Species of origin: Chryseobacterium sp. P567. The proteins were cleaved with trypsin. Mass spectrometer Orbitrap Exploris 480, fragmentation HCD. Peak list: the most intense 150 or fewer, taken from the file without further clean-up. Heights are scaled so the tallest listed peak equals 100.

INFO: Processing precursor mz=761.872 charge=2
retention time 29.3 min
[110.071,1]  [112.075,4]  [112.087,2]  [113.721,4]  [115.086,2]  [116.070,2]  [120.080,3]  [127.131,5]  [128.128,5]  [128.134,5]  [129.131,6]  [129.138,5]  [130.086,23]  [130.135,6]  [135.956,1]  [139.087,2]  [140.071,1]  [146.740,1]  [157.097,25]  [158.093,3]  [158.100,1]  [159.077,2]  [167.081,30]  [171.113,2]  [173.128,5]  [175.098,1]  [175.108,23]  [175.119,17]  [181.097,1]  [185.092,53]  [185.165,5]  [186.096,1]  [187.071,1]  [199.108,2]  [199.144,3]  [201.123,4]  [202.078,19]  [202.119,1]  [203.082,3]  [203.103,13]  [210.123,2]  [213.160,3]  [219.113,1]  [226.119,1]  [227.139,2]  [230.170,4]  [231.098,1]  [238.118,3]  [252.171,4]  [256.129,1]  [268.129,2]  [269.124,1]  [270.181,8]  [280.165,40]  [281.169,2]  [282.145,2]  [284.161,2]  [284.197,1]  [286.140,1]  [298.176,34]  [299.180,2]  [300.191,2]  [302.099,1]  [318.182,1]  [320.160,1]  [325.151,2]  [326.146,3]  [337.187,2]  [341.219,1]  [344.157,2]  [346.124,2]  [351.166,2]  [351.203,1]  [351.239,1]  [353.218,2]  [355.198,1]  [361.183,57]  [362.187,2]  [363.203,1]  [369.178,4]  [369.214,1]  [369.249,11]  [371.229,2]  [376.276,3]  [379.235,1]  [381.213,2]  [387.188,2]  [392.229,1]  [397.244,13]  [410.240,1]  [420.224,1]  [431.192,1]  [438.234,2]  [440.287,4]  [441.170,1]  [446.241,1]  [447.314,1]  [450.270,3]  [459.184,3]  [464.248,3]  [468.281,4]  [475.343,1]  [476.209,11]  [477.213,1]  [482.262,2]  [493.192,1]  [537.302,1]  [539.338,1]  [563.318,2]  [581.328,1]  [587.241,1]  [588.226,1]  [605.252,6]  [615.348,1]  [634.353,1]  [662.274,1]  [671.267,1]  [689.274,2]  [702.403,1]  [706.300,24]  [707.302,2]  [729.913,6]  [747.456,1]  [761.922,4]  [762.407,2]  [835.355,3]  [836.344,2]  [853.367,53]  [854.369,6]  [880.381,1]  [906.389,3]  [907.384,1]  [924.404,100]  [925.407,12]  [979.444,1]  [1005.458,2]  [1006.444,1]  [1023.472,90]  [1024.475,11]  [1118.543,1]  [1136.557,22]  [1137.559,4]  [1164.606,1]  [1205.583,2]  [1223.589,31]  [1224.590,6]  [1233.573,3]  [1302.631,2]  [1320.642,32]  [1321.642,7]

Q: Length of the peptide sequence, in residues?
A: The peptide is 14 residues long.

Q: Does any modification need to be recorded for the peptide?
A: No, none to report.

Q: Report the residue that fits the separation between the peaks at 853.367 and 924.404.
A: Spacing 71.037 -> alanine (A), residue mass 71.037.

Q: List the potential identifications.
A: TTPSIVAFTEDGER
Match confidence: confident

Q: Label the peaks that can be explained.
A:
- imm. R-NH3, 112.087
- imm. F, 120.080
- reporter, 127.131
- reporter, 128.128
- reporter, 128.134
- reporter, 129.131
- reporter, 129.138
- reporter, 130.135
- y1-NH3, 158.093
- GE-CO internal, 159.077
- VA internal, 171.113
- SI-CO internal, 173.128
- a2, 175.108
- y1, 175.119
- TP-H2O internal, 181.097
- b2-H2O, 185.092
- IV-CO internal, 185.165
- b2-H2O M+1, 186.096
- GE internal, 187.071
- TP internal, 199.108
- SI internal, 201.123
- b2, 203.103
- IV internal, 213.160
- AF internal, 219.113
- TE internal, 231.098
- TPS-H2O internal, 268.129
- PSI-H2O internal, 280.165
- PSI-H2O internal M+1, 281.169
- b3-H2O, 282.145
- IVA internal, 284.197
- TPS internal, 286.140
- PSI internal, 298.176
- PSI internal M+1, 299.180
- SIV internal, 300.191
- EDG internal, 302.099
- VAF internal, 318.182
- AFT internal, 320.160
- y3-NH3, 344.157
- TED internal, 346.124
- y3, 361.183
- y3 M+1, 362.187
- b4-H2O, 369.178
- SIVA internal, 371.229
- b4, 387.188
- PSIV internal, 397.244
- y4-NH3, 459.184
- PSIVA internal, 468.281
- y4, 476.209
- y4 M+1, 477.213
- b5-H2O, 482.262
- FTED internal, 493.192
- b6-H2O, 581.328
- y5-H2O, 587.241
- y5-NH3, 588.226
- y5, 605.252
- PSIVAF internal, 615.348
- y6-NH3, 689.274
- y6, 706.300
- y6 M+1, 707.302
- y7-H2O, 835.355
- y7-NH3, 836.344
- y7, 853.367
- y7 M+1, 854.369
- y8-H2O, 906.389
- y8, 924.404
- y8 M+1, 925.407
- y9-H2O, 1005.458
- y9-NH3, 1006.444
- y9, 1023.472
- y9 M+1, 1024.475
- y10-H2O, 1118.543
- y10, 1136.557
- y10 M+1, 1137.559
- y11-H2O, 1205.583
- y11, 1223.589
- y11 M+1, 1224.590
- y12-H2O, 1302.631
- y12, 1320.642
- y12 M+1, 1321.642

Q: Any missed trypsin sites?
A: None.

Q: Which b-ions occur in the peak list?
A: b2 and b4.

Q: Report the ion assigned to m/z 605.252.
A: mz=605.252; ion=y5; description=the last 5 residues (EDGER), charge 1+